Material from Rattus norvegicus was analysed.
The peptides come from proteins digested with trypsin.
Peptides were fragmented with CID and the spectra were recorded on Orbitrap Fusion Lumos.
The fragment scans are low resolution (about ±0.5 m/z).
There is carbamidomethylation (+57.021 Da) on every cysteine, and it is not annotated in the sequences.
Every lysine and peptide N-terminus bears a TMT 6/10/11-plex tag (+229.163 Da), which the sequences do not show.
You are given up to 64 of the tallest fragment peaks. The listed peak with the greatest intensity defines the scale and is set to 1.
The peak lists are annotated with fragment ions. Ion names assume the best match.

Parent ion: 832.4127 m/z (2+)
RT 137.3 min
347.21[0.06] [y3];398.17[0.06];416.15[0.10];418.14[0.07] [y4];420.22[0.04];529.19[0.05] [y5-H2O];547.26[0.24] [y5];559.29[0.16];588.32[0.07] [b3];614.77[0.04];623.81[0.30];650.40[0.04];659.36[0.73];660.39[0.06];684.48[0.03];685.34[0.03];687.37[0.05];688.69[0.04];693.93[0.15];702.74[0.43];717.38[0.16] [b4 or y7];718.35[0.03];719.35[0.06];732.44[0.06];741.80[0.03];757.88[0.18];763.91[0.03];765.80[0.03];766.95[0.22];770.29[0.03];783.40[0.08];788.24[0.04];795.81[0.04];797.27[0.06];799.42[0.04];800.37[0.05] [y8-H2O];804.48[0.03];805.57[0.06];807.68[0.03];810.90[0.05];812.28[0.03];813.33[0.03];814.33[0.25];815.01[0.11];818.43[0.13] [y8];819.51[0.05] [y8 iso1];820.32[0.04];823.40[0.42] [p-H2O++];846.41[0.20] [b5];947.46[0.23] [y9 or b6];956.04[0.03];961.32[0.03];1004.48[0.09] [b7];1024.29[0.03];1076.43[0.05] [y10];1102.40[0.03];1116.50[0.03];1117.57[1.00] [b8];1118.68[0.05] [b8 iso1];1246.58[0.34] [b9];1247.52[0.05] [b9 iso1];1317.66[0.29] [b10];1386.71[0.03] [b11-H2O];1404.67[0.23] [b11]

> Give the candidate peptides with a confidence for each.
ETQEETGIEASQL 99%

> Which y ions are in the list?
y3, y4, y5, y8 and y10.

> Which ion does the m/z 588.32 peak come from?
Ion b3 is the peak at m/z 588.32: the first 3 residues (ETQ), charge 1+.